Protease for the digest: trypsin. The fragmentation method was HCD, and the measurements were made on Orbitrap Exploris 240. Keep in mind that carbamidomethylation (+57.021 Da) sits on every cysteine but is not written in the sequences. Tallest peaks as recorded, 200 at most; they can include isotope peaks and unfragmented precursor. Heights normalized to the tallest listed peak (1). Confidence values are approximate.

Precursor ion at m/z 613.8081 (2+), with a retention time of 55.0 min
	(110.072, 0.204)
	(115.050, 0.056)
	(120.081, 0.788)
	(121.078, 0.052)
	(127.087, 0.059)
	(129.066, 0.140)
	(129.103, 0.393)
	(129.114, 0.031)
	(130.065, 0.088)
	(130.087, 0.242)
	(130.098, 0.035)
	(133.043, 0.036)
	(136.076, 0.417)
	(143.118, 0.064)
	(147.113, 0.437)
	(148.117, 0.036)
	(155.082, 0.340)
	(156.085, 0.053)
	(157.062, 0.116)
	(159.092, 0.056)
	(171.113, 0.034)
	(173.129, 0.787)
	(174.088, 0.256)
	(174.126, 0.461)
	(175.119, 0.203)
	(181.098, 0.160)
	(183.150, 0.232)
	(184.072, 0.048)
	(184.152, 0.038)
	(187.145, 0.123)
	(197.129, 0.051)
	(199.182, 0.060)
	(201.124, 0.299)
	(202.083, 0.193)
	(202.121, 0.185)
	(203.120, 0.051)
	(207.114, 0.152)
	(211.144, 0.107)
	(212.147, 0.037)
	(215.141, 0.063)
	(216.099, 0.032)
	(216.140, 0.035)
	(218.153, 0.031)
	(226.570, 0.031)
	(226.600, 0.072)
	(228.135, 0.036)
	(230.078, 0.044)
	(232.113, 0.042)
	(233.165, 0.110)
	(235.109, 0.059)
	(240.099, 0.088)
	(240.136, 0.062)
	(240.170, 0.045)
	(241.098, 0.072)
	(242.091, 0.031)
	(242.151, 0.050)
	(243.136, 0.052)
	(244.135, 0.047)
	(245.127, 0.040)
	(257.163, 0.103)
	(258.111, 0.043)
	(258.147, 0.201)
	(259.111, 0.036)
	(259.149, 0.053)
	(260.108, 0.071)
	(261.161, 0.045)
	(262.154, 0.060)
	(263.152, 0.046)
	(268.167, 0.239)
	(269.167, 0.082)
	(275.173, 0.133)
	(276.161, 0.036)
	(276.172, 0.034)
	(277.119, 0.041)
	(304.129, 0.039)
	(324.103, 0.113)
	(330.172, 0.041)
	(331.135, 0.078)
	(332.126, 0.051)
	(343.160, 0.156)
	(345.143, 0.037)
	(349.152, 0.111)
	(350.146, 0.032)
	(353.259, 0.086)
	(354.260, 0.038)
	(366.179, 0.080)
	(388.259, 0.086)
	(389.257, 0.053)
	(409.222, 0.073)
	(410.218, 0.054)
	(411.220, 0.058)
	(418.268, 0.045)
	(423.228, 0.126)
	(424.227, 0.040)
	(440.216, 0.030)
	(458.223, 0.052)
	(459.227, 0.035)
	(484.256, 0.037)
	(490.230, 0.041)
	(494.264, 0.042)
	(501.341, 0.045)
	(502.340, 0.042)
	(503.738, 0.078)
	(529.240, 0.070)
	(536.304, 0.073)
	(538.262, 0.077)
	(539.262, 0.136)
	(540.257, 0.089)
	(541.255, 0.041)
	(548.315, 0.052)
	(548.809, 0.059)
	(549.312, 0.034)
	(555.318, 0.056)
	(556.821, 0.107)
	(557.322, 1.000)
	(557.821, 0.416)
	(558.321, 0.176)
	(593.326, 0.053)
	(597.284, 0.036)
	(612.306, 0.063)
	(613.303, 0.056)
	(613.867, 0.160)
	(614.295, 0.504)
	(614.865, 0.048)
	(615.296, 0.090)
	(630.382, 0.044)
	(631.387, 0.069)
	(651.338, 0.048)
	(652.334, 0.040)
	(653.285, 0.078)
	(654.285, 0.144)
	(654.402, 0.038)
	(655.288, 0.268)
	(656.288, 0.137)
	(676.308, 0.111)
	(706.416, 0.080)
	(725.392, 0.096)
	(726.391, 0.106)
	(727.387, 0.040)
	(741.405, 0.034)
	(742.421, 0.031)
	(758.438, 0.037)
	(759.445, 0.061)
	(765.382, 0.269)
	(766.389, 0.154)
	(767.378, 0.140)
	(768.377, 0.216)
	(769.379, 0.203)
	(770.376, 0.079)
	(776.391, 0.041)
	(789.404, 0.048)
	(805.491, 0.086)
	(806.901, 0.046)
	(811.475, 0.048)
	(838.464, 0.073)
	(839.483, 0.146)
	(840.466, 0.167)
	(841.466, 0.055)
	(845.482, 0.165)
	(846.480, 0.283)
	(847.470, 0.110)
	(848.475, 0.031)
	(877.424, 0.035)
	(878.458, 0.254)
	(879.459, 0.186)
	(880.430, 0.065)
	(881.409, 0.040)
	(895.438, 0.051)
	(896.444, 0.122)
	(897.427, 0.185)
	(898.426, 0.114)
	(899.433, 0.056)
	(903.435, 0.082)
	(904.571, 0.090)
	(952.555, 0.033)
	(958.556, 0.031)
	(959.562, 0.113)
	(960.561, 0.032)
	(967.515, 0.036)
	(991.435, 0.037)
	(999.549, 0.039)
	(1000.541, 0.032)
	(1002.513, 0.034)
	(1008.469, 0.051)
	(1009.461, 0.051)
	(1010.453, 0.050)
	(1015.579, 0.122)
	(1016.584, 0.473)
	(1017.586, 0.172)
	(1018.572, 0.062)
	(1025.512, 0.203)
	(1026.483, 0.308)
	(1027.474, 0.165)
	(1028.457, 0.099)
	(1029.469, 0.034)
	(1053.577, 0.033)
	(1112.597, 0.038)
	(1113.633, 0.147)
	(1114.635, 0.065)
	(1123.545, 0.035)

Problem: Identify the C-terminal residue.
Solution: It is lysine (K).

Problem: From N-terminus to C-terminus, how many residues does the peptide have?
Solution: Residue count: 10.

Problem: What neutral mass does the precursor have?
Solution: 1225.602 Da, obtained as 2 × (m/z − 1.00728).

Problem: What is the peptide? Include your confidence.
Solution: NSFINDIFEK (confident)

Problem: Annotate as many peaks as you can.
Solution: 147.113 is y1 +K, 276.161 is y2 +E, 423.228 is y3 +F, 536.304 is y4 +I, 651.338 is y5 +D, 765.382 is y6 +N, 878.458 is y7 +I, 1025.512 is y8 +F, 202.083 is b2 +NS, 349.152 is b3 +F, 129.103 is y1-H2O, 130.087 is y1-NH3, 258.147 is y2-H2O, 184.072 is b2-H2O, 331.135 is b3-H2O, 332.126 is b3-NH3, 174.088 is a2, 343.160 is IND internal, 490.230 is FIND internal, 120.081 is immonium F, 148.117 is y1 isotope, 259.149 is y2-H2O isotope, 766.389 is y6 isotope, 879.459 is y7 isotope

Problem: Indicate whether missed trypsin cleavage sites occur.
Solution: Zero missed sites.

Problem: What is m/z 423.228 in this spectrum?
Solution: m/z 423.228 is assigned as y3, that is, the last 3 residues (FEK), charge 1+.

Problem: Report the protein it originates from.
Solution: Histone H2B.3 (At2g28720, Q9SI96), residues 90 to 99; it is shared, with other genes numbering 16.